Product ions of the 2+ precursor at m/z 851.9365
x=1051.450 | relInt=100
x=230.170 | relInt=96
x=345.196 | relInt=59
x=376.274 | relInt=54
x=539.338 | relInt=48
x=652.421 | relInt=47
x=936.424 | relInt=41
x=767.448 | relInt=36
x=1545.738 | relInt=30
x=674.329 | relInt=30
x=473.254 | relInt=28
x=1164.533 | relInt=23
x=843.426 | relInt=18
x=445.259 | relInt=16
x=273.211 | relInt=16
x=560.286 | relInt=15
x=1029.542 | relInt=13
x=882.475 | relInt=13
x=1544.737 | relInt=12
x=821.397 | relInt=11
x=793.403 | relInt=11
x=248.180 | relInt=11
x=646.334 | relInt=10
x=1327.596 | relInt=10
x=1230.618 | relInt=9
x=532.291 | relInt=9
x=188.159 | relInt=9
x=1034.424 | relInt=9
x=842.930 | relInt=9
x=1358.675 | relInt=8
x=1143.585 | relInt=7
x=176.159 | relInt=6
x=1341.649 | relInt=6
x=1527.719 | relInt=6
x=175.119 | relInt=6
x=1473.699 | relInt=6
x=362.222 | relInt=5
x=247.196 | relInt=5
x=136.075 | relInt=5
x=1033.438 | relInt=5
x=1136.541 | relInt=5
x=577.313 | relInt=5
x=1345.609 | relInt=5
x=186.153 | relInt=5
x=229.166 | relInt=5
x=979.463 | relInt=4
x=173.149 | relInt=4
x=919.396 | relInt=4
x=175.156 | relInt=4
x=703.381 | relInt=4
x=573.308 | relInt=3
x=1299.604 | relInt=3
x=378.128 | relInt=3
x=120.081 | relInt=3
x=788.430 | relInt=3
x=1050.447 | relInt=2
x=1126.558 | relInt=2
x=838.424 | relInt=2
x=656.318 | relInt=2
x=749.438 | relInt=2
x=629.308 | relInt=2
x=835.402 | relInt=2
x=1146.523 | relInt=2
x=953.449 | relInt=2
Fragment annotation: 376.27 y1+, 539.34 y2+, 652.42 y3+, 767.45 y4+, 882.48 y5+, 1029.54 y6+, 1143.59 y7+, 1230.62 y8+, 1358.68 y9+, 345.20 b1+, 473.25 b2+, 560.29 b3+, 674.33 b4+, 821.40 b5+, 936.42 b6+, 1051.45 b7+, 1164.53 b8+, 1327.60 b9+, 749.44 y4-H2O+, 1126.56 y7-NH3+, 1341.65 y9-NH3+, 656.32 b4-H2O+, 919.40 b6-NH3+, 1033.44 b7-H2O+, 1034.42 b7-NH3+, 1146.52 b8-H2O+, 445.26 a2+, 532.29 a3+, 646.33 a4+, 793.40 a5+, 1136.54 a8+, 1299.60 a9+, 842.93 p-H2O++, 843.43 p-NH3++, 378.13 int(FDD), 120.08 F immonium, 136.08 Y immonium, 230.17 cleaved tag
Ranked matches:
  [TMT6plex]-DQSNFDDIYK[TMT6plex] (near certain)
PTMs: a TMT 6/10/11-plex tag on the N-terminus and a TMT 6/10/11-plex tag on K10; Formula: C70[13C]8H117N15[15N]2O25; Mass error: -1.8 ppm; Intensity explained: 83%; Cleavages seen: 9 of 9; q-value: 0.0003; Protein match: DNA-directed RNA polymerases I and III subunit RPAC1 (Polr1C, Q9VMX3); Position in protein: 148-157; Species: Drosophila melanogaster

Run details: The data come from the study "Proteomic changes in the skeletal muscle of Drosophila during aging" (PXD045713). Sample: Drosophila melanogaster. Experimental condition: run type: fraction series; strain: w1118; material: thorax (skeletal muscle), male; mixed conditions: age 1 week and 8 weeks; fraction: 4. Enzymatic digestion was performed using trypsin. For these measurements the instrument was Orbitrap Fusion and fragmentation was done by HCD.